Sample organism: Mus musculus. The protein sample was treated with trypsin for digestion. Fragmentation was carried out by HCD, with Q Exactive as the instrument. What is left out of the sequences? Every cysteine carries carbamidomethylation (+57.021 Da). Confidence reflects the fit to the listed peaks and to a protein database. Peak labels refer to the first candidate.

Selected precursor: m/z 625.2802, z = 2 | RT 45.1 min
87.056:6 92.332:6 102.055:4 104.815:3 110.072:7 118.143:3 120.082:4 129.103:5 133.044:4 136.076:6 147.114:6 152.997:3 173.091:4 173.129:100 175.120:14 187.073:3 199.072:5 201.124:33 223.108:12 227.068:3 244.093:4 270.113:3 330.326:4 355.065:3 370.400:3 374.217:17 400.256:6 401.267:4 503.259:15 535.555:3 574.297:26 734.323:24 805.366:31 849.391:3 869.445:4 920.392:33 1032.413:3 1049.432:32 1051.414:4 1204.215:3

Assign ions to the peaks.
175.120: y1 +R; 374.217: y3 +AQ; 503.259: y4 +E; 574.297: y5 +A; 734.323: y6 +C; 805.366: y7 +A; 920.392: y8 +D; 1049.432: y9 +E; 201.124: b2 +SL; 1032.413: y9-NH3; 173.129: a2; 187.073: internal DA; 102.055: imm E; 133.044: imm C(cam)

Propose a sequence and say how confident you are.
SLEDACAEAQR
P(correct): 99%

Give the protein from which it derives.
Structural maintenance of chromosomes protein 2 (Smc2, Q8CG48), residues 298 to 308.